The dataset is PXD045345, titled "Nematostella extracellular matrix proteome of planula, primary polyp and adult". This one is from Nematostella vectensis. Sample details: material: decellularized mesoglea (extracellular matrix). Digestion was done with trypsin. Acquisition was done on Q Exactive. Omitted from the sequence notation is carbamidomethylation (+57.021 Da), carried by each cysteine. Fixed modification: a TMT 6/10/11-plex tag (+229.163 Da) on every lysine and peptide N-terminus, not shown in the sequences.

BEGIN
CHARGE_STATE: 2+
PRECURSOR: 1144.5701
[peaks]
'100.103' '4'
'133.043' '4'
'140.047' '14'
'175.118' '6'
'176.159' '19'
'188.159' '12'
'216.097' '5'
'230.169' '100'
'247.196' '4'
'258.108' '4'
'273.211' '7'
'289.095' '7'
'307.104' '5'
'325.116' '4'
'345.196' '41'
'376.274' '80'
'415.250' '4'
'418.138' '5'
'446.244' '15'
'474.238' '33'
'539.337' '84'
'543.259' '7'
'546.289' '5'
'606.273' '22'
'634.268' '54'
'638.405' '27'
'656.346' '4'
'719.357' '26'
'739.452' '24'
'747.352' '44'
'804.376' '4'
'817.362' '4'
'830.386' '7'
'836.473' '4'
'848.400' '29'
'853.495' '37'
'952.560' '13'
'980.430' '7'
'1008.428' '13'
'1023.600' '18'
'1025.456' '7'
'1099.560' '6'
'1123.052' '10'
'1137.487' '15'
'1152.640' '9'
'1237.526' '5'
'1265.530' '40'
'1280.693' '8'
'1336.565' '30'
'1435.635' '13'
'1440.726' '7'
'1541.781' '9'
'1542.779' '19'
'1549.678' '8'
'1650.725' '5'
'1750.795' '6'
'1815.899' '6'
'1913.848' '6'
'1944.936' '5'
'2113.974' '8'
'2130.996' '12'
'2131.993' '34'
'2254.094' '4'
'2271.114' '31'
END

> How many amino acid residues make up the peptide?
It has 15 residues.

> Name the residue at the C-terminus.
Lysine [K].

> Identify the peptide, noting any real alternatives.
{"DECITCQEAVNTVYK": "99%"}

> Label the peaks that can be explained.
* 133.04 = imm(C(cam))
* 216.10 = internal-NT
* 230.17 = tag ion
* 258.11 = internal-QE
* 289.10 = internal-CQ
* 345.20 = b(1)
* 376.27 = y(1)
* 418.14 = internal-CQE
* 446.24 = a(2)
* 474.24 = b(2)
* 539.34 = y(2)
* 606.27 = a(3)
* 634.27 = b(3)
* 638.41 = y(3)
* 719.36 = a(4)
* 739.45 = y(4)
* 747.35 = b(4)
* 830.39 = b(5)-H2O
* 836.47 = y(5)-NH3
* 848.40 = b(5)
* 853.50 = y(5)
* 952.56 = y(6)
* 980.43 = a(6)
* 1008.43 = b(6)
* 1023.60 = y(7)
* 1152.64 = y(8)
* 1237.53 = a(8)
* 1265.53 = b(8)
* 1280.69 = y(9)
* 1336.57 = b(9)
* 1435.64 = b(10)
* 1440.73 = y(10)
* 1541.78 = y(11)
* 1549.68 = b(11)
* 1650.73 = b(12)

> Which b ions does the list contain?
b1, b2, b3, b4, b5, b6, b8, b9, b10, b11 and b12.